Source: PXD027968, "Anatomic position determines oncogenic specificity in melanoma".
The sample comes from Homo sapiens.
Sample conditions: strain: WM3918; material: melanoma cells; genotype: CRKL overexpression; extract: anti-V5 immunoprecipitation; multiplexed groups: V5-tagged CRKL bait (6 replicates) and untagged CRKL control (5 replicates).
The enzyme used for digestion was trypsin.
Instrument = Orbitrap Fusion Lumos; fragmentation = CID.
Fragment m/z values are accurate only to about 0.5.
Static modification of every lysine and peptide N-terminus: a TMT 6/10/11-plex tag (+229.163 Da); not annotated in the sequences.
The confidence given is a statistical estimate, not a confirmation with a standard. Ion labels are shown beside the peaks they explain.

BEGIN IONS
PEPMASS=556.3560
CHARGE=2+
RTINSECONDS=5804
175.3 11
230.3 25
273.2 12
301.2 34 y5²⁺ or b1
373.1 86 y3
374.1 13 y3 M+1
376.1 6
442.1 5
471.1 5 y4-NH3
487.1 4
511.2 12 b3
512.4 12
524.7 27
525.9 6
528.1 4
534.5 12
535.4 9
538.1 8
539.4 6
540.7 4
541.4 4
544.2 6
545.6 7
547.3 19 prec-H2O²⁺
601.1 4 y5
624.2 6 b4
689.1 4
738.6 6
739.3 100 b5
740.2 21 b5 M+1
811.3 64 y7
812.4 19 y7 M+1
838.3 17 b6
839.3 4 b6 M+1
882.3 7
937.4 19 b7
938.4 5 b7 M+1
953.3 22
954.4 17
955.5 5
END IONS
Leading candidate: APIIDVVR
Match confidence: confident
Alternative assignments: n/a
Chemical formula: C48[13C]4H91N12[15N]O13
Theoretical neutral mass: 1110.6964 Da
Intensity explained: 65%
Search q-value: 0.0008
Neutral mass: 1110.697 Da
Stretches of unproven order: P2-I3